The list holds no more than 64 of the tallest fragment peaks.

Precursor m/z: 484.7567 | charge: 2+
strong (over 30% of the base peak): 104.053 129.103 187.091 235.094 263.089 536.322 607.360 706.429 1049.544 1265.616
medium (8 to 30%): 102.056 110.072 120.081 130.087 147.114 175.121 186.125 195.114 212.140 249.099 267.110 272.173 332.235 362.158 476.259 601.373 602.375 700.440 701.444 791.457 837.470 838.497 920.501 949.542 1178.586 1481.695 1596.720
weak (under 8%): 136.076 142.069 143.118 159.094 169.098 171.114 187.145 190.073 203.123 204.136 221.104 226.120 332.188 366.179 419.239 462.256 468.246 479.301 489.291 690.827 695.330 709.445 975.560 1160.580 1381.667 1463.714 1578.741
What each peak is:
147.114	y1 +K
332.235	y2 +K[Carbamidomethyl]
479.301	y3 +F
536.322	y4 +G
607.360	y5 +A
706.429	y6 +V
837.470	y7 +M
419.239	y7++
263.089	b2 +MM
362.158	b3 +V
129.103	y1-H2O
130.087	y1-NH3
235.094	a2
143.118	int VA-CO
171.114	int VA
104.053	Imm-M
120.081	Imm-F
Rank 1: MMVAGFK[Carbamidomethyl]K
Estimated confidence: 0.75
Not ruled out: anything else [0.25]

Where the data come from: The sample under study is from Homo sapiens. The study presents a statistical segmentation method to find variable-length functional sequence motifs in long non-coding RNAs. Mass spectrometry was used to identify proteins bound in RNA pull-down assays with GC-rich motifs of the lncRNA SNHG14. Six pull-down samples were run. Protease: trypsin. The instrument used was Orbitrap Exploris 480. The peak lists were processed by MaxQuant, which moves fragments of known charge to their 1+ m/z.